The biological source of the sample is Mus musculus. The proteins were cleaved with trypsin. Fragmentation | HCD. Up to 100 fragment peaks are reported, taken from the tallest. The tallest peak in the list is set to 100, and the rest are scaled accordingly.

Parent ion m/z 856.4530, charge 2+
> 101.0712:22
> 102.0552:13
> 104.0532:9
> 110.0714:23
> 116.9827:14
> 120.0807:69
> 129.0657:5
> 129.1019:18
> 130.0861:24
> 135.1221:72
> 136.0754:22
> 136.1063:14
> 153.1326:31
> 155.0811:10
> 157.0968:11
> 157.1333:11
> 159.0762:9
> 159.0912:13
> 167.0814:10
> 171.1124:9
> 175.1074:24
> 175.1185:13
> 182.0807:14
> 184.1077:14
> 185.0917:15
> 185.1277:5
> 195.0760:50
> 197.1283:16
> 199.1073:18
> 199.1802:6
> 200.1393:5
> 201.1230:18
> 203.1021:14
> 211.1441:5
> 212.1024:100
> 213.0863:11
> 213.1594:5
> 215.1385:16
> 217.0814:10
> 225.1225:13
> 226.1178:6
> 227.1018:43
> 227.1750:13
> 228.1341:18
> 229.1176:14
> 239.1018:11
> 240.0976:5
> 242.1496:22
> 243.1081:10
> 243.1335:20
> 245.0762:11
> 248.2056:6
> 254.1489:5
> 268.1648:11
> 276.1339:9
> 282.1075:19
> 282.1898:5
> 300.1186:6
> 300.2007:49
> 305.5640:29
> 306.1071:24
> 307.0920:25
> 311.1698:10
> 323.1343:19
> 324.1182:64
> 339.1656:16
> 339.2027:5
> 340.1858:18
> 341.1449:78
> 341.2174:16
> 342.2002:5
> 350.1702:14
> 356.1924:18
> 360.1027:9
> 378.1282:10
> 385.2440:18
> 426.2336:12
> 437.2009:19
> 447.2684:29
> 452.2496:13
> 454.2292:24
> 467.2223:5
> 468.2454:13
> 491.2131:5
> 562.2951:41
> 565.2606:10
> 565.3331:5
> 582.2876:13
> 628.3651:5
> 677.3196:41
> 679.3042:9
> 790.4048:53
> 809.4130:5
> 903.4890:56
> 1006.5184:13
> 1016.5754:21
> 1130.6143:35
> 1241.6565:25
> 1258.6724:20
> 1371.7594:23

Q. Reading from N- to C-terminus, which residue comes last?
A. K (lysine).

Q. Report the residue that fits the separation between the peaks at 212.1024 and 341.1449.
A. The gap amounts to 129.0425; the matching residue is glutamate (E) at residue mass 129.0426.

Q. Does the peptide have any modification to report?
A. Yes, it bears a heavy SILAC label on K14.

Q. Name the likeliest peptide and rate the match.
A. NPELQNLLLDDFFK[Label:13C(6)], 99%

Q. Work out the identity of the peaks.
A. 101.07 [imm(Q)], 102.06 [imm(E)], 120.08 [imm(F)], 135.12 [y1-18], 136.11 [y1-17], 153.13 [y1], 184.11 [a2], 195.08 [b2-17], 199.11 [internal-PE-28], 199.18 [internal-LL-28], 200.14 [internal-NL-28], 201.12 [internal-LD-28], 212.10 [b2], 215.14 [internal-EL-28], 225.12 [internal-EL-18], 227.10 [internal-PE], 227.18 [internal-LL], 228.13 [internal-NL], 229.12 [internal-LD], 242.15 [internal-LQ], 243.11 [internal-QN], 243.13 [internal-EL], 282.19 [y2-18], 300.20 [y2], 323.13 [b3-18], 324.12 [b3-17], 340.19 [internal-PEL], 341.14 [b3], 341.22 [internal-NLL], 342.20 [internal-LLD], 356.19 [internal-LQN], 378.13 [internal-DDF], 426.23 [a4], 437.20 [b4-17], 447.27 [y3], 452.25 [y7^2+], 454.23 [b4], 468.25 [internal-PELQ], 491.21 [internal-LDDF], 562.30 [y4], 565.26 [b5-17], 582.29 [b5], 677.32 [y5], 679.30 [b6-17], 790.40 [y6], 809.41 [b7], 903.49 [y7], 1016.58 [y8], 1130.61 [y9], 1241.66 [y10-17], 1258.67 [y10], 1371.76 [y11]

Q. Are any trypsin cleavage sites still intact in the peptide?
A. Missed cleavages: none.